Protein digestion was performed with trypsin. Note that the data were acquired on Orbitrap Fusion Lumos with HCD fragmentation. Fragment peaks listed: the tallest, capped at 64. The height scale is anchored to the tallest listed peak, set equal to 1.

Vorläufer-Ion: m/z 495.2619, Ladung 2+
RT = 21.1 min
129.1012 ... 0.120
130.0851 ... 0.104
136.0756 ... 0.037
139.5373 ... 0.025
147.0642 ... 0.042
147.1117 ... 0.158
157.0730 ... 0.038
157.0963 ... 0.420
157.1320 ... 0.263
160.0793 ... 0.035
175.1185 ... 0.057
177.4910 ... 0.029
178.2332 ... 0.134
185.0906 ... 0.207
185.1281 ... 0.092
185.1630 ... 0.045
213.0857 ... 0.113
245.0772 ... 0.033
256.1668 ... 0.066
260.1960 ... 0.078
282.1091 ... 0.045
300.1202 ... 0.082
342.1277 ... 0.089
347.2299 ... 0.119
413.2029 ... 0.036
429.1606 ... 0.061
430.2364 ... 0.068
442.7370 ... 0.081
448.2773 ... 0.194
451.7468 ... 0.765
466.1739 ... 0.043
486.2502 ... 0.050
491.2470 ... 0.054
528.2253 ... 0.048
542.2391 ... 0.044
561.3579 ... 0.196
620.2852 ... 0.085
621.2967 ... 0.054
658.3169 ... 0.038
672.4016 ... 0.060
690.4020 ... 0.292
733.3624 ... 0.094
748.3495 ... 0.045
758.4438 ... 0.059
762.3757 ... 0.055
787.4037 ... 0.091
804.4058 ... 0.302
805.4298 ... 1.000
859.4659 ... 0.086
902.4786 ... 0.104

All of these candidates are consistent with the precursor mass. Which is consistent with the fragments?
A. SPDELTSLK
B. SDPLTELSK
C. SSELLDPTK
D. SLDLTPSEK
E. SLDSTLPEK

A (SPDELTSLK).

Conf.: 0.99
Marked peaks: y1-18 = 129.1012, y1-17 = 130.0851, y1 = 147.1117, a2 = 157.0963, b2 = 185.0906, int. PD = 213.0857, int. DE = 245.0772, y2 = 260.1960, b3-18 = 282.1091, b3 = 300.1202, int. PDE = 342.1277, y3 = 347.2299, b4 = 429.1606, y8-18^2 = 442.7370, y4 = 448.2773, y8^2 = 451.7468, precursor-18^2 = 486.2502, b5 = 542.2391, y5 = 561.3579, y6-18 = 672.4016, y6 = 690.4020, y7 = 805.4298, y8 = 902.4786